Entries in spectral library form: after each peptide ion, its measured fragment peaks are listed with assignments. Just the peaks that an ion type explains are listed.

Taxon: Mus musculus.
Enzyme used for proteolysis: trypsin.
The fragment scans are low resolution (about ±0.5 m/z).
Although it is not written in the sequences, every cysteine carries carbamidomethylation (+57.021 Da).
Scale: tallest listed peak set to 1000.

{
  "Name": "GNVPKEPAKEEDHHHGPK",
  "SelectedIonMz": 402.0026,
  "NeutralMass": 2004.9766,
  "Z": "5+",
  "m_z": [129.16,110.10,226.18,301.22,172.05,438.31,244.21,155.06,575.41,147.14,691.61,288.26,543.39,625.29,439.34,1085.55,350.17],
  "ab": [1000,712,391,349,274,254,237,206,161,133,129,109,78,78,65,63,55],
  "ion": ["y1-H2O","H immonium","y2-H2O","y3","b2","y4","y2","b2-NH3","y5","y1","y12²⁺","y5²⁺","y9²⁺","b6","y4 isotope","y9","b4-H2O"]
}
Match probability: 0.99

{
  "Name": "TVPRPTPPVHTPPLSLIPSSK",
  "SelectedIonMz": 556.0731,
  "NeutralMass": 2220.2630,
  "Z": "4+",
  "m_z": [173.12,418.26,129.09,110.11,201.14,680.58,731.54,640.97,531.37,419.25,737.26,689.67,147.09,234.16,321.12,732.57,1038.64,1183.66,592.54],
  "ab": [1000,923,778,432,387,302,298,282,261,239,235,232,216,201,184,176,174,165,159],
  "ion": ["a2","y4","y1-H2O","H immonium","b2","b13-H2O²⁺","y7","b12²⁺","y5","y4 isotope","y14²⁺ or b14-H2O²⁺","b13²⁺","y1","y2","y3","y7 isotope","y10","b11","b11²⁺"]
}
Match probability: 0.98

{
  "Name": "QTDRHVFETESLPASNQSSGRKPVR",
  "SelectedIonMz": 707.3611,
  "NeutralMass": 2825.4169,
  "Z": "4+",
  "m_z": [692.57,369.24,792.62,643.88,483.26,797.47,907.81,462.07,608.48,507.39,638.28,749.19,175.08,173.09,484.40,737.44,1045.71,886.43,639.35,120.08,884.58,230.08],
  "ab": [1000,285,235,162,136,131,128,104,93,92,89,88,83,83,55,55,55,50,49,46,39,39],
  "ion": ["y13²⁺","b6²⁺","y15²⁺","y12²⁺","b4-H2O","b14-H2O²⁺","y17²⁺","y13³⁺","y11²⁺","b8²⁺","b5","y14²⁺","y1","b3²⁺","b4-H2O isotope","b6","y19²⁺","y8","b5 isotope","F immonium","b7","b2"]
}
Match probability: 0.99

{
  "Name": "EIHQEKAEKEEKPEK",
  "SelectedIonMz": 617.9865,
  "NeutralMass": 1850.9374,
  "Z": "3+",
  "m_z": [129.08,537.42,373.22,110.06,215.15,444.28,608.71,147.10,508.13,759.50,276.14,380.15,374.21],
  "ab": [1000,942,611,523,464,371,349,261,256,239,226,216,208],
  "ion": ["y1-H2O","y13³⁺","y3","H immonium","a2","y7²⁺","y10²⁺","y1","b4","y6","y2","b3","y3 isotope"]
}
Match probability: 0.99

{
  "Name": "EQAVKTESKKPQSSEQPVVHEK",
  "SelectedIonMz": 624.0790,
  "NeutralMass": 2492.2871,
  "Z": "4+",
  "m_z": [129.09,708.48,354.91,709.48,512.31,311.13,110.08,413.25,240.11,258.15,611.46,147.10,893.54,570.33,513.27,276.15,1118.54,102.09,414.25,657.34],
  "ab": [1000,937,514,502,457,373,354,348,311,250,243,219,155,153,145,145,133,132,124,123],
  "ion": ["y1-H2O","y6","y6²⁺","y6 isotope","y4","b3-H2O","H immonium","y3","b2-H2O","b2","y5","y1","b16²⁺","y10²⁺ or y15³⁺","y4 isotope","y2","y20²⁺","a1","y3 isotope","b6"]
}
Match probability: 0.99